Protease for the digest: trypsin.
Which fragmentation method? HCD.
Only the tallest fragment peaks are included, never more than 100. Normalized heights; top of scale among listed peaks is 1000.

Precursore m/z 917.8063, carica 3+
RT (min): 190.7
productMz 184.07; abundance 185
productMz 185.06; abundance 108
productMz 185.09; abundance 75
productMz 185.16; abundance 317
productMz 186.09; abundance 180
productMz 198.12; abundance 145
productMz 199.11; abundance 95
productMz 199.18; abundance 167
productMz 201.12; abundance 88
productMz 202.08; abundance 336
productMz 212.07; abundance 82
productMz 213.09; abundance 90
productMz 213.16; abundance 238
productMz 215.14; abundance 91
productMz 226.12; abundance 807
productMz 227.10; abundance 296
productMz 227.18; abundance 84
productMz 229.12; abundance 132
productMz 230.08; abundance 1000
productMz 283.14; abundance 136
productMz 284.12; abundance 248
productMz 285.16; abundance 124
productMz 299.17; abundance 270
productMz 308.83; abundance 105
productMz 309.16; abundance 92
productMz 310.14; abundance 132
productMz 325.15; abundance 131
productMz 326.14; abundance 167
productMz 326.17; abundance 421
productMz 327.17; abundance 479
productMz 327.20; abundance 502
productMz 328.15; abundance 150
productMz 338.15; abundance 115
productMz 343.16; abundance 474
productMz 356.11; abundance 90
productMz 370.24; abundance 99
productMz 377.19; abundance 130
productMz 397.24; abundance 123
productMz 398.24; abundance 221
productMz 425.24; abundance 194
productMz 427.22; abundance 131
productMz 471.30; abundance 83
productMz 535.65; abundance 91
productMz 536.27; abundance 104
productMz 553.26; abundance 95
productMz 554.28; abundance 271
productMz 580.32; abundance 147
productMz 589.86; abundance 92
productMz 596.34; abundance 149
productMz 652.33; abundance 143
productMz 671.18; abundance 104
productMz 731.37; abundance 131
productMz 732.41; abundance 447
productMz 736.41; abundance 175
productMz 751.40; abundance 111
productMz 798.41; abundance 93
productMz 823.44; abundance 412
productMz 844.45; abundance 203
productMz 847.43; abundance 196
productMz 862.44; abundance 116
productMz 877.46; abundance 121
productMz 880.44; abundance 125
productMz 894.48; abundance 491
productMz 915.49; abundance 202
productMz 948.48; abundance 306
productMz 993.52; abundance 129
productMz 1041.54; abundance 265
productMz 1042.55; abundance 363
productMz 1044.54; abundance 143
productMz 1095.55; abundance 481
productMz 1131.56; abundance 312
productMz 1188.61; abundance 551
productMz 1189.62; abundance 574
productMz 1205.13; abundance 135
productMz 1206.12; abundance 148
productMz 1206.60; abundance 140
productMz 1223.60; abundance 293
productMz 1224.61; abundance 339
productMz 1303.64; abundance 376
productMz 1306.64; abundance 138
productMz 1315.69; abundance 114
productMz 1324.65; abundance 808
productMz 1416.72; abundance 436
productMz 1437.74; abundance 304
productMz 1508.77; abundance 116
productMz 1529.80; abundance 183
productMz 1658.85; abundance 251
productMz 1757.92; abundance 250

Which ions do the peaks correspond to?
y4 at 580.32, y6 at 736.41, y7 at 823.44, y8 at 894.48, y9 at 1041.54, y10 at 1188.61, y11 at 1303.64, y12 at 1416.72, y13 at 1529.80, y14 at 1658.85, y15 at 1757.92, y17^2 at 993.52, y21^2 at 1205.13, b2 at 230.08, b3 at 343.16, b2-H2O at 212.07, b3-H2O at 325.15, b3-NH3 at 326.14, a2 at 202.08, internal PQT-H2O at 309.16, internal TPE-H2O at 310.14, internal DLP at 326.17, internal PQT at 327.17, internal TPE at 328.15, internal PEVV at 425.24, internal TPEV at 427.22, internal PQTPE at 553.26, internal PEVVE at 554.28, internal PQTPEV at 652.33, y10+i at 1189.62

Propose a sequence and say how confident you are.
  NDLPQTPEVVEILDFFASGVYNRK | 99%
Probably mixed in: ILEEDPDTPGSLGIAISEAIEQAVER, 3+, precursor 918.13. Ions: b2 at 227.18, y6 at 731.37, y7 at 844.45, y8 at 915.49, y9 at 1044.54, y10 at 1131.56, y12 at 1315.69